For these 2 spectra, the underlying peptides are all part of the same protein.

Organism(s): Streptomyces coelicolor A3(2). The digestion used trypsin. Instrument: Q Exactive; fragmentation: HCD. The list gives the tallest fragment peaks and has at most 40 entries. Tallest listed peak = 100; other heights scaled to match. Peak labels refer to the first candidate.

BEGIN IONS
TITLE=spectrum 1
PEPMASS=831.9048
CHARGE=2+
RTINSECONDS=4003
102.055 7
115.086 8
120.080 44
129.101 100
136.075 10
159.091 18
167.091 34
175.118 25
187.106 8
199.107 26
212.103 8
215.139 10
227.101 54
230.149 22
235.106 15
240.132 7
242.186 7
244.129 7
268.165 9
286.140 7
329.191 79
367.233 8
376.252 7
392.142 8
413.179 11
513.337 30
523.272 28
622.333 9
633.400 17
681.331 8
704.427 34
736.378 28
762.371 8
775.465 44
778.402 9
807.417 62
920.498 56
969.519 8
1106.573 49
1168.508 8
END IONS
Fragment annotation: 175.118 -> y1 +R | 329.191 -> y3 +PG | 523.272 -> y4 +H[Carbamidomethyl] | 622.333 -> y5 +V | 736.378 -> y6 +N | 807.417 -> y7 +A | 920.498 -> y8 +I | 1106.573 -> y9 +W | 413.179 -> internal-PEW | 102.055 -> imm E | 159.091 -> imm W
Call: GSPEWWIANVH[Carbamidomethyl]PGR
Confidence: 90%

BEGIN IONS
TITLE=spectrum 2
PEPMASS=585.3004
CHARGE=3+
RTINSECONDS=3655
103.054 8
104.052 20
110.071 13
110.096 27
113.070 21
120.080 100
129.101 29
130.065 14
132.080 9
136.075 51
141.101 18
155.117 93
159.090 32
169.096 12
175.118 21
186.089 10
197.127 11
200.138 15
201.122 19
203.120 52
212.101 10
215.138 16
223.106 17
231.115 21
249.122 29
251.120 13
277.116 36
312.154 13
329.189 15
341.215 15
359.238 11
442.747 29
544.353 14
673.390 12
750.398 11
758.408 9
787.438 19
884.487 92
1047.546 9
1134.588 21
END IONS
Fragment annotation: 175.118 -> y1 +R | 359.238 -> y3 +IA | 544.353 -> y4 +K[Carbamidomethyl] | 673.390 -> y5 +E | 787.438 -> y6 +N | 884.487 -> y7 +P | 442.747 -> y7(2+) | 1047.546 -> y8 +Y | 1134.588 -> y9 +S | 231.115 -> b2 +VM | 203.120 -> a2 | 201.122 -> internal-LS | 212.101 -> internal-PN | 249.122 -> internal-FE-CO | 277.116 -> internal-FE | 104.052 -> imm M | 120.080 -> imm F | 136.075 -> imm Y
Call: VMFELSYPNEK[Carbamidomethyl]IAR
Confidence: 90%

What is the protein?
Large ribosomal subunit protein uL16 (rplP, Q9L0D3).

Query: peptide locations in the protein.
GSPEWWIANVHPGR (88-101), VMFELSYPNEKIAR (102-115).

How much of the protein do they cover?
28 out of 139 residues (20%).